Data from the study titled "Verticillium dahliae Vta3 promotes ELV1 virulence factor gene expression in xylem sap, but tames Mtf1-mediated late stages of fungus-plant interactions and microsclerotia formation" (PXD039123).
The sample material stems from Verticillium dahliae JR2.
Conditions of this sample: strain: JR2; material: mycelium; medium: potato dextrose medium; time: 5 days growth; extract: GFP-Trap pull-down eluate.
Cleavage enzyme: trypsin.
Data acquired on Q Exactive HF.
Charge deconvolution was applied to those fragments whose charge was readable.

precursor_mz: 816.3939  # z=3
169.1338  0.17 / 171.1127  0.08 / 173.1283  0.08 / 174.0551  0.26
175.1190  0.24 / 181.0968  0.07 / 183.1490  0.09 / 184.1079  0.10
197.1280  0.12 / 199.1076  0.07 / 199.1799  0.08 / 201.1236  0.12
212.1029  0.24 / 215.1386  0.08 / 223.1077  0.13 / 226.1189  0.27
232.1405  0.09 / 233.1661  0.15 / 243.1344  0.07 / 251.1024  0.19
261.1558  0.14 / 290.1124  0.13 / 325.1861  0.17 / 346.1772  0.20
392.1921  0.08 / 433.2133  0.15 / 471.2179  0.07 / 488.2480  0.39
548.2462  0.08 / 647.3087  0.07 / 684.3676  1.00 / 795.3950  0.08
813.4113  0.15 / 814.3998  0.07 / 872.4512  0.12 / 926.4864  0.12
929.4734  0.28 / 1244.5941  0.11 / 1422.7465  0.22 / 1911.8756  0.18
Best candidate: (cam)-PGPQVYFDIEWEGPKVDSNGR (leaning, 65%)
Precursor neutral mass: 2446.160 Da
Annotation:
169.1338  0.17 <unknown> / 171.1127  0.08 <unknown> / 173.1283  0.08 <unknown> / 174.0551  0.26 <unknown>
175.1190  0.24 <y(1)> / 181.0968  0.07 <unknown> / 183.1490  0.09 <unknown> / 184.1079  0.10 <a(2)>
197.1280  0.12 <unknown> / 199.1076  0.07 <unknown> / 199.1799  0.08 <unknown> / 201.1236  0.12 <unknown>
212.1029  0.24 <b(2)> / 215.1386  0.08 <unknown> / 223.1077  0.13 <unknown> / 226.1189  0.27 <unknown>
232.1405  0.09 <y(2)> / 233.1661  0.15 <unknown> / 243.1344  0.07 <unknown> / 251.1024  0.19 <unknown>
261.1558  0.14 <unknown> / 290.1124  0.13 <unknown> / 325.1861  0.17 <internal-PQV> / 346.1772  0.20 <y(3)>
392.1921  0.08 <unknown> / 433.2133  0.15 <y(4)> / 471.2179  0.07 <unknown> / 488.2480  0.39 <internal-PQVY>
548.2462  0.08 <y(5)> / 647.3087  0.07 <y(6)> / 684.3676  1.00 <unknown> / 795.3950  0.08 <unknown>
813.4113  0.15 <unknown> / 814.3998  0.07 <unknown> / 872.4512  0.12 <y(8)> / 926.4864  0.12 <unknown>
929.4734  0.28 <y(9)> / 1244.5941  0.11 <y(11)> / 1422.7465  0.22 <unknown> / 1911.8756  0.18 <y(16)>